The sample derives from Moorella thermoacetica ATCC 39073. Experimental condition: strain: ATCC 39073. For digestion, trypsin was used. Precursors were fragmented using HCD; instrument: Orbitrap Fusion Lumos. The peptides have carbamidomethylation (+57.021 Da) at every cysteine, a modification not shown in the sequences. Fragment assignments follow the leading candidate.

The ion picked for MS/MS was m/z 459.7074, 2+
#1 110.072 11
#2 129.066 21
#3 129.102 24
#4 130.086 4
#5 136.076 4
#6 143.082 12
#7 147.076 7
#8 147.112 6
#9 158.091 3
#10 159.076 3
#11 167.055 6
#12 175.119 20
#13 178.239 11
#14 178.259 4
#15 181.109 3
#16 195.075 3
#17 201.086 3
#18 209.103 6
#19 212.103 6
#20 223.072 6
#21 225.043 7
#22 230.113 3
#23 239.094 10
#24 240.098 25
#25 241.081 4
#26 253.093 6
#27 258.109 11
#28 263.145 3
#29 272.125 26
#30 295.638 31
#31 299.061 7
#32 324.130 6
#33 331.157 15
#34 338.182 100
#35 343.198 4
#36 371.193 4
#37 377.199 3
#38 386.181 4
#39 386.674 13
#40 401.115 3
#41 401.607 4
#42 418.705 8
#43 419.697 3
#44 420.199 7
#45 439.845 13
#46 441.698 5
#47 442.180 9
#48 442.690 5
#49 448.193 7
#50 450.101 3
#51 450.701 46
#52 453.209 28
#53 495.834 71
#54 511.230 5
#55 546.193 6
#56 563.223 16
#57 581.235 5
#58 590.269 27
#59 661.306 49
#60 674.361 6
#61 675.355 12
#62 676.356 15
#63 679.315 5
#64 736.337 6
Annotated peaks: {"y1 +R": 175.119, "y2 +Y": 338.182, "y3 +D": 453.209, "y4 +H": 590.269, "y4++": 295.638, "y5 +A": 661.306, "y5++": 331.157, "b2 +EQ": 258.109, "b5 +AHD": 581.235, "y1-NH3": 158.091, "y6-H2O++": 386.181, "y6-NH3++": 386.674, "b2-H2O": 240.098, "b2-NH3": 241.081, "b4-H2O": 448.193, "b5-H2O": 563.223, "a2": 230.113, "p-H2O++": 450.701, "internal-AH-CO": 181.109, "internal-AH": 209.103, "internal-HD": 253.093, "internal-AHD": 324.130, "Imm-H": 110.072, "Imm-Y": 136.076}
Assignment: EQAHDYR
Assignment confidence: 0.99
Also possible: none in contention
Elemental formula: C38H55N13O14 | Monoisotopic mass: 917.3991 Da | Matched intensity: 55% | Neutral mass: 917.400 Da | Residues the ladder does not order: E1-Q2